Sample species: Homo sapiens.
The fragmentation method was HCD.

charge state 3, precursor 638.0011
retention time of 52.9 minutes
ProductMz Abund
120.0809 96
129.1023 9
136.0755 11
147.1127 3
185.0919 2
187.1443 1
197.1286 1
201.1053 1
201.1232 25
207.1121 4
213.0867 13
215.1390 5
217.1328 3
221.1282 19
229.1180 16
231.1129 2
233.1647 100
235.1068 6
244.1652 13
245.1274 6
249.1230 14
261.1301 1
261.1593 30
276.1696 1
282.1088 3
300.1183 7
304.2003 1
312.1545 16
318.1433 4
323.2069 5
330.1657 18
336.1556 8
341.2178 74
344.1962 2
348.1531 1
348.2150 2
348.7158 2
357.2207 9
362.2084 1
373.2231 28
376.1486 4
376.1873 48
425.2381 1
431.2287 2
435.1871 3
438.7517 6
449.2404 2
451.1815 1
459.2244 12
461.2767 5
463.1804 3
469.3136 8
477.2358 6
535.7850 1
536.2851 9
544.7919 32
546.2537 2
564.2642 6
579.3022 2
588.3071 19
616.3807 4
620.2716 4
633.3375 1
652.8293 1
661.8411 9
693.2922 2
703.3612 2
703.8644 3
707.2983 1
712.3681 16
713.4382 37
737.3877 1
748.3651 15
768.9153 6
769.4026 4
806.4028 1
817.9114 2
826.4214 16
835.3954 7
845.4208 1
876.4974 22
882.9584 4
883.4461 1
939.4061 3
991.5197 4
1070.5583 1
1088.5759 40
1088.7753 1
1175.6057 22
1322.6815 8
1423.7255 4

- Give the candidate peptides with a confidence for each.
  FLDITFSPDYPFKPPK
ID confidence: 0.99

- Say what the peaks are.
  {"imm F": 120.0809, "y1-H2O+": 129.1023, "imm Y": 136.0755, "y1+": 147.1127, "int(SP)": 185.0919, "int(IT-CO)": 187.1443, "int(IT-H2O)": 197.1286, "int(LD-CO)": 201.1232, "int(FS-CO)": 207.1121, "int(PD)": 213.0867, "int(IT)": 215.1390, "int(PF-CO)": 217.1328, "int(TF-CO)": 221.1282, "int(LD)": 229.1180, "int(TF-H2O)": 231.1129, "a2+": 233.1647, "int(FS)": 235.1068, "y2+": 244.1652, "int(PF)": 245.1274, "int(TF)": 249.1230, "b2+": 261.1593, "int(FK)": 276.1696, "int(SPD-H2O)": 282.1088, "int(SPD)": 300.1183, "int(DIT-H2O)": 312.1545, "int(TFS-H2O)": 318.1433, "y3-H2O+": 323.2069, "int(DIT)": 330.1657, "int(TFS)": 336.1556, "y3+": 341.2178, "int(ITF-H2O)": 344.1962, "y6++": 357.2207, "int(ITF)": 362.2084, "int(PFK)": 373.2231, "int(PDY)": 376.1486, "b3+": 376.1873, "y7++": 438.7517, "int(ITFS)": 449.2404, "int(SPDY)": 463.1804, "y4+": 469.3136, "int(DITF)": 477.2358, "y9-H2O++": 535.7850, "int(YPFK)": 536.2851, "y9++": 544.7919, "y10-H2O++": 579.3022, "y10++": 588.3071, "y5+": 616.3807, "int(PDYPF)": 620.2716, "y11++": 661.8411, "y12-H2O++": 703.3612, "y12++": 712.3681, "y6+": 713.4382, "b6+": 737.3877, "int(PDYPFK)": 748.3651, "y13++": 768.9153, "b7-H2O+": 806.4028, "y14-NH3++": 817.9114, "y14++": 826.4214, "y7+": 876.4974, "y15++": 882.9584, "b15++": 883.4461, "y8+": 991.5197, "y9-H2O+": 1070.5583, "y9+": 1088.5759, "y10+": 1175.6057, "y11+": 1322.6815, "y12+": 1423.7255}

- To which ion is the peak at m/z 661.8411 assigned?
  m/z 661.8411 is identified as y11++, representing the last 11 residues (FSPDYPFKPPK), charge 2+.

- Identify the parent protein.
  Ubiquitin-conjugating enzyme E2 E2 (UBE2E2, Q96LR5), residues 105 to 120.